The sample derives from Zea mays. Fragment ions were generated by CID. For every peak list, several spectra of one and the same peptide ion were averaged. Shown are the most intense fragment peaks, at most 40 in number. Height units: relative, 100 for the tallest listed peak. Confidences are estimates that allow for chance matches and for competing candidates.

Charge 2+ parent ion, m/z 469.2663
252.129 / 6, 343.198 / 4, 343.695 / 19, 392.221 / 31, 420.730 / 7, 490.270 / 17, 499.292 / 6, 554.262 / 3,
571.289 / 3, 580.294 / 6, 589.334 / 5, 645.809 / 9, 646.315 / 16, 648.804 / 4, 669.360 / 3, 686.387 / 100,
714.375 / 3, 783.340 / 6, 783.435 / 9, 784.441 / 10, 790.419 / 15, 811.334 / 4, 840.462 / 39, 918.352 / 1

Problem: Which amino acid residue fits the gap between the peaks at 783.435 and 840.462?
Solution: Difference 57.027, in line with glycine (G) (residue mass 57.021).

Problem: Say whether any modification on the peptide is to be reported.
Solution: None to report.

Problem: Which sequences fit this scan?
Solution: PGPPVFPAR
P(correct): 0.99

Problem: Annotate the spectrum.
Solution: 252.129 -> b3 | 343.198 -> y3 | 343.695 -> y6++ | 392.221 -> y7++ | 420.730 -> y8++ | 490.270 -> y4 | 589.334 -> y5 | 669.360 -> y6-NH3 | 686.387 -> y6 | 783.435 -> y7 | 840.462 -> y8

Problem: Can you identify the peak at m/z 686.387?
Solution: m/z 686.387, ion y6, the last 6 residues (PVFPAR), charge 1+.

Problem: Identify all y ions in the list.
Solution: y3, y4, y5, y6, y7 and y8.

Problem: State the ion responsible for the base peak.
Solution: Ion y6 is the peak at m/z 686.387: the last 6 residues (PVFPAR), charge 1+.